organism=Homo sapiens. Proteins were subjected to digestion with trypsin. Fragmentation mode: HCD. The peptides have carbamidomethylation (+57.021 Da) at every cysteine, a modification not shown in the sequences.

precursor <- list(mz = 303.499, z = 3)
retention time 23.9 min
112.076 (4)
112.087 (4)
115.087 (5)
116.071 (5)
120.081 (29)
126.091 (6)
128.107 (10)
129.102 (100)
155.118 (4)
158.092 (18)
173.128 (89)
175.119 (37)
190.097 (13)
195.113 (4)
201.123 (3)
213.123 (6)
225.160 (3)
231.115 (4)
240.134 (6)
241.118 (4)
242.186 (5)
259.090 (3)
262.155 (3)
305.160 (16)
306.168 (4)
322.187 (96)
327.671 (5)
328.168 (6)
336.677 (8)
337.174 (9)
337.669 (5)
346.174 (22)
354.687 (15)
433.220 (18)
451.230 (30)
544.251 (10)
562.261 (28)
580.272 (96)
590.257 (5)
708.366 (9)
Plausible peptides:
* SLKEEFR (very strong)
PTMs: none; Molecular formula: C40H65N11O13; Explained intensity: 69%; Bond coverage: 5 of 6; Measured neutral mass: 907.475 Da
Interpreted peaks: 112.087 Imm-R-NH3 | 120.081 Imm-F | 158.092 y(1)-NH3 | 173.128 a(2) | 175.119 y(1) | 201.123 b(2) | 242.186 internal LK | 259.090 internal EE | 305.160 y(2)-NH3 | 322.187 y(2) | 346.174 y(5)-NH3²⁺ | 354.687 y(5)²⁺ | 433.220 y(3)-H2O | 451.230 y(3) | 562.261 y(4)-H2O | 580.272 y(4) | 708.366 y(5)